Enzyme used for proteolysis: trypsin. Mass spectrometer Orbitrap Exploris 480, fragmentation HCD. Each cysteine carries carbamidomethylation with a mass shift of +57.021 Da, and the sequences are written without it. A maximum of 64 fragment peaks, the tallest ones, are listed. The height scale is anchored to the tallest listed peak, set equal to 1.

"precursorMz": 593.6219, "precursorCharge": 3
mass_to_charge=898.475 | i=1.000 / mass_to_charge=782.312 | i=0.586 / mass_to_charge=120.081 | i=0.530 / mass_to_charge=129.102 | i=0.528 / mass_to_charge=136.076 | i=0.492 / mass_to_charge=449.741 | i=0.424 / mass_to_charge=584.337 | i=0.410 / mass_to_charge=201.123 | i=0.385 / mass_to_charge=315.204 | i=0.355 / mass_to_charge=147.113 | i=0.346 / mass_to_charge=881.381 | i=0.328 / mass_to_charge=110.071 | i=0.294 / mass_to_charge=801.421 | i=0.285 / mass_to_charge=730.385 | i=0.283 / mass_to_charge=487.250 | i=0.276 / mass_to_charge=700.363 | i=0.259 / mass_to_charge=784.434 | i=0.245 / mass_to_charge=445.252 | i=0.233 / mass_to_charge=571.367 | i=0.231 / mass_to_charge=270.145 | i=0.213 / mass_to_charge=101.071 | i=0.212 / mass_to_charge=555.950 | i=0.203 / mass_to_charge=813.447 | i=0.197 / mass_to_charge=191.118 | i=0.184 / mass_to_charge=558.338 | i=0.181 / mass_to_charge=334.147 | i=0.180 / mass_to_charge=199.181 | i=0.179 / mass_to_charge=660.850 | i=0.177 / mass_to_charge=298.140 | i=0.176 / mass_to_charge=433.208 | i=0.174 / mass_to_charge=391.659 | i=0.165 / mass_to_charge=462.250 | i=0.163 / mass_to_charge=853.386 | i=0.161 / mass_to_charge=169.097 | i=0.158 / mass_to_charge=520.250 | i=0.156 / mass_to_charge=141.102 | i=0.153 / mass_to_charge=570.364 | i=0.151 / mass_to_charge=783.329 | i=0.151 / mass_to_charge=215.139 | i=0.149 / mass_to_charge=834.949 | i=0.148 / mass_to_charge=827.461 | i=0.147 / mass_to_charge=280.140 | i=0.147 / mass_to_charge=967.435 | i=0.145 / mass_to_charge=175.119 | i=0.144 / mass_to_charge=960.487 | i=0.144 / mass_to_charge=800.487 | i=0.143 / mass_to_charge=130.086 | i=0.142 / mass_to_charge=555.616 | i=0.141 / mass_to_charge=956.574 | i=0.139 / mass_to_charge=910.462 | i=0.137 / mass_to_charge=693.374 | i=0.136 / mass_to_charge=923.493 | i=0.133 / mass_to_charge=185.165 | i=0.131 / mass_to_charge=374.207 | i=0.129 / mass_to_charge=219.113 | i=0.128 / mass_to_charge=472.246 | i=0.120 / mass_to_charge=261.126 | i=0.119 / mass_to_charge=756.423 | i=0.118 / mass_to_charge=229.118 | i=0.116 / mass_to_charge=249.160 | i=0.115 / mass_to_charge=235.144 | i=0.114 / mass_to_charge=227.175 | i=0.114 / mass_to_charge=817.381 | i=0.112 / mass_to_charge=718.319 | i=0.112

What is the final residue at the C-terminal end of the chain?
Arginine (R).

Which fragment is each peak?
* 175.12 = y1
* 445.25 = y5
* 558.34 = y6
* 730.39 = y8
* 801.42 = y9
* 898.48 = y10
* 449.74 = y10++
* 520.25 = b5
* 334.15 = b6++
* 782.31 = b7
* 391.66 = b7++
* 881.38 = b8
* 718.32 = b7-CH4SO
* 817.38 = b8-CH4SO
* 853.39 = a8
* 110.07 = immonium H

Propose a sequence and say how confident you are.
#1 HLGPDM[Oxidation]DVPAGDIGVGGR (0.99)